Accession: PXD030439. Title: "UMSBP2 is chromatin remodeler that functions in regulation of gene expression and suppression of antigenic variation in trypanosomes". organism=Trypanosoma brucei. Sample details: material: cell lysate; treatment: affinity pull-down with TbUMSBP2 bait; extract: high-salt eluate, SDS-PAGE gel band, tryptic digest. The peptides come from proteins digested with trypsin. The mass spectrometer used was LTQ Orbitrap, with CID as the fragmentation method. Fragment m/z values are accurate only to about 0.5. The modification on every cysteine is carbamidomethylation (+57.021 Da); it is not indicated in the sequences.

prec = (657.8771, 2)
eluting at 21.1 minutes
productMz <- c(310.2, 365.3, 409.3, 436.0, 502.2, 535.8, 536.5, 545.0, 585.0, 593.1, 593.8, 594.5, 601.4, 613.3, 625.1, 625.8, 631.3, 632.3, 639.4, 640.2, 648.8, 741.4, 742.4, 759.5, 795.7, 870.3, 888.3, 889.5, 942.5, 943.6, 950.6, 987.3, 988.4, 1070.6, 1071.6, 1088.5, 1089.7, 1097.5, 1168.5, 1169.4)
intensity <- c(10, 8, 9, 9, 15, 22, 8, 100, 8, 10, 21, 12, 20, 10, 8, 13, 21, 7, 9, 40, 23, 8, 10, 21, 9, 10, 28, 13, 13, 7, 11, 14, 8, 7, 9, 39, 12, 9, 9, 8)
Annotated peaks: 365.3 = y3 | 502.2 = y4 | 631.3 = y5 | 759.5 = y6 | 888.3 = y7 | 987.3 = y8 | 1088.5 = y9 | 545.0 = y9++ | 601.4 = y10++ | 950.6 = b8 | 1097.5 = b9 | 1168.5 = b10 | 585.0 = b10++ | 613.3 = y5-H2O | 741.4 = y6-H2O | 742.4 = y6-NH3 | 870.3 = y7-H2O | 1070.6 = y9-H2O | 1071.6 = y9-NH3 | 310.2 = b3-H2O | 409.3 = b4-H2O | 648.8 = precursor-H2O++ | 632.3 = y5 M+1 | 889.5 = y7 M+1 | 988.4 = y8 M+1 | 1089.7 = y9 M+1 | 1169.4 = b10 M+1
Match: IITVEKEHFAK
Conf.: confident
Mods: none
Chemical formula: C61H99N15O17
Calculated mass: 1313.7343 Da
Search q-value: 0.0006
Source protein: CCT-beta (Tb11.42.0003, Q386W9)
Position in protein: 170-180
Taxon: Trypanosoma brucei
Measured neutral mass: 1313.740 Da
Order not shown by the fragments: none